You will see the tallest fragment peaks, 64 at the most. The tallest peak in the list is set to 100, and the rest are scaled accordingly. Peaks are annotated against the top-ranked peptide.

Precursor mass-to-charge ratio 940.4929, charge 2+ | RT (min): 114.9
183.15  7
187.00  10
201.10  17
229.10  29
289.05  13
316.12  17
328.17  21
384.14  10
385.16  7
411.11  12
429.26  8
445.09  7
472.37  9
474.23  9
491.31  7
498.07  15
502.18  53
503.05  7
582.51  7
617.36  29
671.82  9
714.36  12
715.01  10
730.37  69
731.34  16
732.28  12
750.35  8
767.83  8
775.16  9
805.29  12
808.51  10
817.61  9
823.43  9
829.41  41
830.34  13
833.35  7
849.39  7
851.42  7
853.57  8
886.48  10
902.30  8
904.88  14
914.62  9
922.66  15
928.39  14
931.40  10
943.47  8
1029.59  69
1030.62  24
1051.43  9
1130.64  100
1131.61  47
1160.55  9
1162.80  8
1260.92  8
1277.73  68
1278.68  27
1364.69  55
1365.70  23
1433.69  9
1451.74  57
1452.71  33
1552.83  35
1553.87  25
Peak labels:
y(2)+ 289.05
y(4)+ 502.18
y(5)+ 617.36
y(6)+ 730.37
y(7)+ 829.41
y(9)+ 1029.59
y(10)+ 1130.64
y(11)+ 1277.73
y(12)+ 1364.69
y(13)+ 1451.74
y(14)+ 1552.83
b(2)+ 229.10
b(3)+ 328.17
b(4)+ 429.26
b(7)+ 750.35
b(8)+ 851.42
b(10)+ 1051.43
y(13)-H2O+ 1433.69
y(15)-H2O++ 817.61
b(4)-H2O+ 411.11
b(8)-H2O+ 833.35
a(2)+ 201.10
a(8)+ 823.43
prec-H2O++ 931.40
y(4)+ isotope 503.05
y(6)+ isotope 731.34
y(7)+ isotope 830.34
y(9)+ isotope 1030.62
y(10)+ isotope 1131.61
y(11)+ isotope 1278.68
y(12)+ isotope 1365.70
y(13)+ isotope 1452.71
y(14)+ isotope 1553.87
Peptide: IDVTSSFTSLVLDNVNR
Confidence in the match: 0.99
Lower-ranked matches: -
Formula: C81H134N22O29
Theoretical neutral mass: 1878.9687 Da
Error: +1.4 ppm
Backbone bonds with an ion: 12 of 16
Protein: Titin (TTN, Q8WZ42)
Location: 23916-23932
Measured neutral mass: 1878.971 Da
Termini: one end was not made by the enzyme

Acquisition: This sample is of Homo sapiens origin. The sample: material: skeletal muscle biopsy; clinical group: healthy (no neuromuscular disorder); extract: whole tissue protein lysate, tryptic digest. Digestion was done with trypsin. How were the spectra acquired? On Orbitrap Fusion Lumos, using HCD. Fragment masses are of low resolution, good to about 0.5 m/z.